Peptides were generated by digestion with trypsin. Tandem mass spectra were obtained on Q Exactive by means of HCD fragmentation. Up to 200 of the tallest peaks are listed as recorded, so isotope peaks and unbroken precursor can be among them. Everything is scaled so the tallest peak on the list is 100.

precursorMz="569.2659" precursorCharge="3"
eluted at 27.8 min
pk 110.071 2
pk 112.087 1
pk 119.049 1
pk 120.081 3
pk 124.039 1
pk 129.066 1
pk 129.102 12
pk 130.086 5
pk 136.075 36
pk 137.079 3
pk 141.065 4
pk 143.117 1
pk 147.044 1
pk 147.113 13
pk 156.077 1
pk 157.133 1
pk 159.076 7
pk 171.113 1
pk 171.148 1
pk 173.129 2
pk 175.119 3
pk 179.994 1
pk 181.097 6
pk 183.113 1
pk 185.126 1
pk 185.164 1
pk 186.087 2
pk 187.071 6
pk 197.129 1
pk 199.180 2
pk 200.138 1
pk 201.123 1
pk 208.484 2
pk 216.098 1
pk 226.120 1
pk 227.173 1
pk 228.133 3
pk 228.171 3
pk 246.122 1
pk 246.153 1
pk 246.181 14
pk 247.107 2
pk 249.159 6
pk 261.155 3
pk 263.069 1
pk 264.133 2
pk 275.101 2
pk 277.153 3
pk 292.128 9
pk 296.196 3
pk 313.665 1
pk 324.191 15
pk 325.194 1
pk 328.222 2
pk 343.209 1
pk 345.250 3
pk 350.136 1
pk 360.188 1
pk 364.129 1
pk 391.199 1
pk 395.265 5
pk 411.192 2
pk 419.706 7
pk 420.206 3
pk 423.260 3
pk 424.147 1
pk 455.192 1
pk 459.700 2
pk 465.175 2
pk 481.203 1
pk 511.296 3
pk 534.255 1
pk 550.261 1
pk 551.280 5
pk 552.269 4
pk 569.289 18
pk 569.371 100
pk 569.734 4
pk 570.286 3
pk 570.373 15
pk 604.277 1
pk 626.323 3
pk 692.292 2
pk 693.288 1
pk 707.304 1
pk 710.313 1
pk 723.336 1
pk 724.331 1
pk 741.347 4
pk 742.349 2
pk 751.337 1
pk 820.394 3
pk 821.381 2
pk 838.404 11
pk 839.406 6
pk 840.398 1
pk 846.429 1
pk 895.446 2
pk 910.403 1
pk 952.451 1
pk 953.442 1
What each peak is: 110.071 -> imm H; 129.102 -> y1-H2O; 130.086 -> y1-NH3; 136.075 -> imm Y; 137.079 -> imm Y 13C; 147.113 -> y1; 159.076 -> a2; 187.071 -> b2; 200.138 -> int(LN-CO); 228.133 -> int(LN); 249.159 -> int(YL-CO); 261.155 -> y2; 264.133 -> int(YQ-CO); 277.153 -> int(YL); 292.128 -> int(YQ); 313.665 -> y5++; 350.136 -> b3; 391.199 -> int(YLN); 411.192 -> y7-NH3++; 419.706 -> y7++; 420.206 -> y7++ 13C; 455.192 -> int(YQY); 465.175 -> int(PN[Deamidated]DH); 481.203 -> int(N[Deamidated]DHL); 511.296 -> y4; 626.323 -> y5; 723.336 -> y6-H2O; 724.331 -> y6-NH3; 741.347 -> y6; 742.349 -> y6 13C; 820.394 -> y7-H2O; 821.381 -> y7-NH3; 838.404 -> y7; 839.406 -> y7 13C; 952.451 -> y8
Suggested sequence: GEYQYLNPN[Deamidated]DHLNK (confident)
Theoretical neutral mass: 1704.7744 Da
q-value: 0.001
Observed mass: 1704.776 Da
Stretches of unproven order: G1-E2, Q4-L6, H11-L12